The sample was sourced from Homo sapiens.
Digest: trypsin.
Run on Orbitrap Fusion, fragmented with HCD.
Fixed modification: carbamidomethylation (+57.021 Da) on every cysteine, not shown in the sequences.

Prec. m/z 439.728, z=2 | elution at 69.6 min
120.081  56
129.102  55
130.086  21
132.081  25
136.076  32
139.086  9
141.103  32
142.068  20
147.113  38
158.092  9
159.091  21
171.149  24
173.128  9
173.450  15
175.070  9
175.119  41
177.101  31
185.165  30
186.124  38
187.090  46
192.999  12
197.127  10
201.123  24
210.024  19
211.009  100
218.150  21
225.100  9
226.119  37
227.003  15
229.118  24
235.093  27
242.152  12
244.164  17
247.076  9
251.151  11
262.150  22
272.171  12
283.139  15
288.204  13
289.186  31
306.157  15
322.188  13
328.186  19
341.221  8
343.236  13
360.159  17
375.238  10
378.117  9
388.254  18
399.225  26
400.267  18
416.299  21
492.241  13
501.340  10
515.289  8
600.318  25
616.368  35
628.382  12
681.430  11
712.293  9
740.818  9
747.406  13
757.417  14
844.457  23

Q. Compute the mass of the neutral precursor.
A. 877.441 Da, where the mass equals 2 times (m/z − 1.00728).

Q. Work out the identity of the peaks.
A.
147.113,y1 +K
218.150,y2 +A
289.186,y3 +A
388.254,y4 +V
501.340,y5 +I
616.368,y6 +D
747.406,y7 +M
378.117,b3 +MMD
129.102,y1-H2O
130.086,y1-NH3
201.123,y2-NH3
235.093,a2

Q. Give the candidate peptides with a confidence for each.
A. MMDIVAAK
Posterior probability: 99%
Could also be: none in contention
Probable co-eluting peptide: VVEFSELDKPR (3+), giving y1 175.119, y2 272.171, b3 328.186, y3 400.267, y4 515.289, y6 757.417